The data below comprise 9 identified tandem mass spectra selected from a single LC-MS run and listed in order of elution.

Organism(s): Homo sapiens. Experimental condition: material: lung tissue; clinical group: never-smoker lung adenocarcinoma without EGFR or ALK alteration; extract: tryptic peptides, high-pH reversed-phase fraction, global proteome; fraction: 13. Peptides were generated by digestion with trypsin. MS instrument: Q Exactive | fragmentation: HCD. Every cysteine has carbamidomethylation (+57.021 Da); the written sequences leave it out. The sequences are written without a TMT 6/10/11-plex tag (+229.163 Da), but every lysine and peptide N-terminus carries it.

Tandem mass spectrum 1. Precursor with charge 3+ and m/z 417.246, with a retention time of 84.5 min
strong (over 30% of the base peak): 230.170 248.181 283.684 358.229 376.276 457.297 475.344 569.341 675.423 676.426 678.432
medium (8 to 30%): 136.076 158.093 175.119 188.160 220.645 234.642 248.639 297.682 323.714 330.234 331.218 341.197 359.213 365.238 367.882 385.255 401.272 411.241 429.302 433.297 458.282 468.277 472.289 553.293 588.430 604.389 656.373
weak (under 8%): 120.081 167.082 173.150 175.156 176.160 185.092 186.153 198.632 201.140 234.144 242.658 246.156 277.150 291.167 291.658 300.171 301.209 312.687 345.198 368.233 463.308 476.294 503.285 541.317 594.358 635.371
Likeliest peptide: QVHSPSPLR, 99%
Interpreted peaks: 158.093 (y1-NH3), 175.119 (y1), 230.170 (tag ion), 297.682 (b3 2+), 330.234 (a1), 341.197 (b4 2+), 358.229 (b1), 368.233 (y3-NH3), 385.255 (y3), 411.241 (prec-H2O 3+), 429.302 (a2), 457.297 (b2), 472.289 (y4), 569.341 (y5), 594.358 (b3), 656.373 (y6)

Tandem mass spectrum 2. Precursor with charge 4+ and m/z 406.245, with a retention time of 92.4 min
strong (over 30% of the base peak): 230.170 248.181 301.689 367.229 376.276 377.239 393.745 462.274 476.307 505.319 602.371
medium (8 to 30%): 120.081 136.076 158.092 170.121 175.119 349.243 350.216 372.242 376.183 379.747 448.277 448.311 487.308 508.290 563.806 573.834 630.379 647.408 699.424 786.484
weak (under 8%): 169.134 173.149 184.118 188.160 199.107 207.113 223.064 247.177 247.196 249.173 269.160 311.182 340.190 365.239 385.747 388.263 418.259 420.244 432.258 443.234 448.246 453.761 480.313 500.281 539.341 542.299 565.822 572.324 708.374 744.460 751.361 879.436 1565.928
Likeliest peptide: FVPGRHPPEK, 99%
Interpreted peaks: 120.081 (Imm-F), 230.170 (tag ion), 301.689 (y3 2+), 311.182 (internal-PGR), 349.243 (a1), 350.216 (y4 2+), 376.276 (y1), 377.239 (b1), 393.745 (b5 2+), 448.311 (a2), 453.761 (b6-NH3 2+), 462.274 (b6 2+), 476.307 (b2), 487.308 (y2-H2O), 505.319 (y2), 573.834 (y8 2+), 602.371 (y3), 630.379 (b4), 699.424 (y4), 786.484 (b5)

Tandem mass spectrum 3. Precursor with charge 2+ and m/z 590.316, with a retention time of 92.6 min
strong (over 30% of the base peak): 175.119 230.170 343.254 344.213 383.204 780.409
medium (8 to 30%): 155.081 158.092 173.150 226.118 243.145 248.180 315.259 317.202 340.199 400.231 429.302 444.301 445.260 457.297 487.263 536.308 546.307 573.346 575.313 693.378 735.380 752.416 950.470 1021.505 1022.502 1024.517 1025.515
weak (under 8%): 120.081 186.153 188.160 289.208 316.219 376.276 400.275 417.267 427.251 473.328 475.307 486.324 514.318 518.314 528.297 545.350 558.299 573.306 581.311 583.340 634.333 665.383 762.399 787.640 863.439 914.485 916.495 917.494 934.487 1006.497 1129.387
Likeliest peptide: SQTFSPGAR, 90%
Interpreted peaks: 120.081 (Imm-F), 158.092 (y1-NH3), 175.119 (y1), 226.118 (internal-PGA), 230.170 (tag ion), 289.208 (a1), 317.202 (b1), 383.204 (y4-NH3), 400.231 (y4), 417.267 (a2), 427.251 (b2-H2O), 445.260 (b2), 487.263 (y5), 518.314 (a3), 528.297 (b3-H2O), 546.307 (b3), 581.311 (prec-H2O 2+), 634.333 (y6), 665.383 (a4), 693.378 (b4), 735.380 (y7), 752.416 (a5), 762.399 (b5-H2O), 780.409 (b5), 863.439 (y8), 934.487 (b7)

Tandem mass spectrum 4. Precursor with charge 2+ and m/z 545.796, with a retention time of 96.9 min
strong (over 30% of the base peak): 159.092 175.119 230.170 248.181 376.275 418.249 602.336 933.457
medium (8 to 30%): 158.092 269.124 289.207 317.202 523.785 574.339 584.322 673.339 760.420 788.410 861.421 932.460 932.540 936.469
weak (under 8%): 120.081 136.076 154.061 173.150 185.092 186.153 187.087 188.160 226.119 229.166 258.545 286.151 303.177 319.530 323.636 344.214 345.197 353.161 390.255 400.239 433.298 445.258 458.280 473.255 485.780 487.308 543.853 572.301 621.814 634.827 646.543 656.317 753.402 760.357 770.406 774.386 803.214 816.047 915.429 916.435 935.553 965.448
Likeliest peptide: STPSWQR, 95%
Interpreted peaks: 158.092 (y1-NH3), 159.092 (Imm-W), 175.119 (y1), 185.092 (internal-PS), 230.170 (tag ion), 286.151 (y2-NH3), 289.207 (a1), 303.177 (y2), 317.202 (b1), 390.255 (a2), 400.239 (b2-H2O), 418.249 (b2), 487.308 (a3), 574.339 (a4), 584.322 (b4-H2O), 602.336 (b4), 656.317 (y5-NH3), 673.339 (y5), 760.420 (a5), 770.406 (b5-H2O), 774.386 (y6), 788.410 (b5)

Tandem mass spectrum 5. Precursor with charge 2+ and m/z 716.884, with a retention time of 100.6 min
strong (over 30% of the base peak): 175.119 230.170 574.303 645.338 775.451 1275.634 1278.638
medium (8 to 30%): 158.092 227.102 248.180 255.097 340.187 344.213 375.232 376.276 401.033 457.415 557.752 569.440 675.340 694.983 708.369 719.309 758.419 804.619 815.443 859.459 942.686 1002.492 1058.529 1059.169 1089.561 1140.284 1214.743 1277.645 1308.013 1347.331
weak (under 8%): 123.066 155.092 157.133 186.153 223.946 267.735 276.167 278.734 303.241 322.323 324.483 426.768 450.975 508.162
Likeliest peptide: NTEAIGNEVTR, 99%
Interpreted peaks: 158.092 (y1-NH3), 175.119 (y1), 230.170 (tag ion), 276.167 (y2), 344.213 (b1), 375.232 (y3), 574.303 (b3), 645.338 (b4), 675.340 (y6), 708.369 (prec-NH3 2+), 758.419 (b5), 815.443 (b6), 859.459 (y8), 1058.529 (b8), 1089.561 (y10)

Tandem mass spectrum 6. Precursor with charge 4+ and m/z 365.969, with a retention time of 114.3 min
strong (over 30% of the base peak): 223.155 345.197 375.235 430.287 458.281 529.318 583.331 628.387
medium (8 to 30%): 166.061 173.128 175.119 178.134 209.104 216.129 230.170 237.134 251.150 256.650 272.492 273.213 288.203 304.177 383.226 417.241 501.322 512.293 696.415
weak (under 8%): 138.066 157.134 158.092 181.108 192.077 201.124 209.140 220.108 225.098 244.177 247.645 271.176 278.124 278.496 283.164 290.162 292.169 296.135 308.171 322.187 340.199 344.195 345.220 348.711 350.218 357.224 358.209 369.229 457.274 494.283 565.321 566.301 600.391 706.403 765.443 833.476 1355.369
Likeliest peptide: DLAVHIAHSLR, 99%
Interpreted peaks: 158.092 (y1-NH3), 173.128 (internal-SL-CO), 175.119 (y1), 181.108 (internal-AH-CO), 201.124 (internal-SL), 209.104 (internal-AH), 209.140 (internal-VH-CO), 223.155 (internal-HI-CO), 225.098 (internal-HS), 230.170 (tag ion), 237.134 (internal-VH), 247.645 (y4-H2O 2+), 251.150 (internal-HI), 256.650 (y4 2+), 271.176 (y2-NH3), 278.124 (internal-AHS-H2O), 278.496 (y7 3+), 283.164 (y5-H2O 2+), 288.203 (y2), 292.169 (y5 2+), 296.135 (internal-AHS), 308.171 (internal-AVH), 322.187 (internal-HIA), 340.199 (y6-NH3 2+), 345.197 (b1), 348.711 (y6 2+), 350.218 (internal-VHI), 357.224 (y3-H2O), 358.209 (y3-NH3), 375.235 (y3), 383.226 (b5 2+), 417.241 (y7 2+), 430.287 (a2), 458.281 (b2), 494.283 (y4-H2O), 501.322 (a3), 512.293 (y4), 529.318 (b3), 565.321 (y5-H2O), 566.301 (y5-NH3), 583.331 (y5), 600.391 (a4), 628.387 (b4), 696.415 (y6), 765.443 (b5), 833.476 (y7)

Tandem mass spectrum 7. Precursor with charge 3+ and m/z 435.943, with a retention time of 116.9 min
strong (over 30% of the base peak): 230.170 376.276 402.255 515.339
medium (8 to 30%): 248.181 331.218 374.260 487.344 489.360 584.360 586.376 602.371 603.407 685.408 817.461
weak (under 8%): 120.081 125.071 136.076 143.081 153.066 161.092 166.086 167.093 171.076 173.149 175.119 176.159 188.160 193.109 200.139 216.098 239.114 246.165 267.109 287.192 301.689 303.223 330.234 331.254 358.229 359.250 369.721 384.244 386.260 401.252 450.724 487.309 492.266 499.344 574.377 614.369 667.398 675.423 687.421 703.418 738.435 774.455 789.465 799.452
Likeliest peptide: TAISTNIK, 99%
Interpreted peaks: 216.098 (internal-TN), 230.170 (tag ion), 303.223 (a1), 331.218 (b1), 359.250 (y1-NH3), 374.260 (a2), 376.276 (y1), 384.244 (b2-H2O), 402.255 (b2), 487.344 (a3), 489.360 (y2), 515.339 (b3), 574.377 (a4), 584.360 (b4-H2O), 586.376 (y3-NH3), 602.371 (b4), 603.407 (y3), 675.423 (a5), 685.408 (b5-H2O), 687.421 (y4-NH3), 703.418 (b5), 774.455 (y5-NH3), 789.465 (a6), 799.452 (b6-H2O), 817.461 (b6)

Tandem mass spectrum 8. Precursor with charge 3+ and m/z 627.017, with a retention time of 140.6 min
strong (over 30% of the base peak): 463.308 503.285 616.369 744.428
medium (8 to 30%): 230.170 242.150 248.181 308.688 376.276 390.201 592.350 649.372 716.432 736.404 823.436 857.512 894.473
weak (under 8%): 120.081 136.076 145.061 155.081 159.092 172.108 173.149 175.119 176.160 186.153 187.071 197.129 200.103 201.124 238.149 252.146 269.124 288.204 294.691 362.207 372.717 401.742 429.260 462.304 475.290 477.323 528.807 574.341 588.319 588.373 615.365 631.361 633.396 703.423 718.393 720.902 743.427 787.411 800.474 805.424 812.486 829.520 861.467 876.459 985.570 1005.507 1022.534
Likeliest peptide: CLLQIQASSGESK, 99%
Interpreted peaks: 145.061 (internal-SG), 172.108 (internal-QA-CO), 187.071 (internal-GE), 200.103 (internal-QA), 230.170 (tag ion), 242.150 (internal-LQ), 362.207 (a1), 376.276 (y1), 390.201 (b1), 463.308 (y2), 475.290 (a2), 503.285 (b2), 574.341 (y3-H2O), 588.373 (a3), 592.350 (y3), 616.369 (b3), 631.361 (y4-H2O), 649.372 (y4), 716.432 (a4), 718.393 (y5-H2O), 736.404 (y5), 744.428 (b4), 805.424 (y6-H2O), 823.436 (y6), 829.520 (a5), 857.512 (b5), 876.459 (y7-H2O), 894.473 (y7), 985.570 (b6), 1005.507 (y8-NH3), 1022.534 (y8)

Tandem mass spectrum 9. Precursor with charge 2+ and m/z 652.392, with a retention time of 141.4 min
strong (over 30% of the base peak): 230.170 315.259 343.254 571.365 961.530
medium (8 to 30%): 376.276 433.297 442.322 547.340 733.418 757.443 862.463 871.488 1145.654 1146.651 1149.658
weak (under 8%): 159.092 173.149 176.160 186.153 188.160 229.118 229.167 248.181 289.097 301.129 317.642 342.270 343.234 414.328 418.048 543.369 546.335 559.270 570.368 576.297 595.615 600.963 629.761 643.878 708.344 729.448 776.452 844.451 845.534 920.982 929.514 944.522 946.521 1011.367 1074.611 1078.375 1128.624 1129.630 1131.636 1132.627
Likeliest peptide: IVEWNGK, 99%
Interpreted peaks: 159.092 (Imm-W), 229.118 (internal-VE), 230.170 (tag ion), 301.129 (internal-WN), 315.259 (a1), 343.254 (b1), 376.276 (y1), 414.328 (a2), 433.297 (y2), 442.322 (b2), 543.369 (a3), 547.340 (y3), 571.365 (b3), 643.878 (prec-NH3 2+), 729.448 (a4), 733.418 (y4), 757.443 (b4), 844.451 (y5-H2O), 862.463 (y5), 871.488 (b5), 961.530 (y6)